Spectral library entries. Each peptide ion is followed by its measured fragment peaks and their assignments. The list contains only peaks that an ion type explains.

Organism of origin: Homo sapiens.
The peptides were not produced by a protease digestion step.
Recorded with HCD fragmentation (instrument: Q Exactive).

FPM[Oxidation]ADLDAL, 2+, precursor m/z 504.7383
120.081 37 imm. F
132.102 100 y1
185.129 3 y2-18
203.139 24 y2
217.133 5 a2
245.128 5 b2
316.133 7 internal PM[Oxidation]A
392.163 4 b3
431.159 19 internal PM[Oxidation]AD
463.200 5 b4
514.229 3 b5-64
544.243 7 internal PM[Oxidation]ADL
560.219 4 b5-18
578.227 31 b5
659.269 13 internal PM[Oxidation]ADLD
663.320 4 a6
691.311 13 b6
742.340 16 b7-64
788.330 3 b7-18
806.337 37 b7
813.376 5 b8-64
849.384 5 a8
877.377 4 b8
Chance of being right: 99%

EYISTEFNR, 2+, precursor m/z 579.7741
136.075 25 imm. Y
171.076 2 internal ST-18
173.129 4 internal IS-28
175.119 7 y1
183.113 2 internal IS-18
189.087 3 internal ST
201.123 7 internal IS
265.118 52 a2
272.135 3 y2-17
275.103 9 b2-18
289.161 3 y2
293.113 27 b2
324.660 2 y5-18^2
388.187 5 b3-18
436.229 13 y3
475.217 3 b4-18
506.742 2 y8-17^2
565.272 16 y4
666.320 28 y5
735.340 4 y6-18
736.328 4 y6-17
753.352 100 y6
848.424 2 y7-18
866.436 40 y7
1029.505 3 y8
Chance of being right: 99%

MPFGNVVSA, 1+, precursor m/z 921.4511
104.053 10 imm. M
120.081 14 imm. F
177.087 3 y2
201.105 13 a2
229.100 10 b2
271.140 20 internal GNV
276.156 4 y3
302.150 12 internal PFG
313.186 7 internal NVV
319.140 9 internal FGN
370.208 10 internal GNVV
376.169 25 b3
416.192 35 internal PFGN
418.208 8 internal FGNV
433.188 13 b4
515.261 52 internal PFGNV
530.206 32 b5-17
547.231 54 b5
614.329 31 internal PFGNVV
618.305 80 a6
628.288 5 b6-18
629.274 40 b6-17
646.300 100 b6
717.374 22 a7
727.359 3 b7-18
728.341 32 b7-17
745.369 45 b7
773.381 3 y8-17
790.407 18 y8
814.388 7 b8-18
815.374 6 b8-17
832.397 11 b8
904.420 8 p-17
Chance of being right: 99%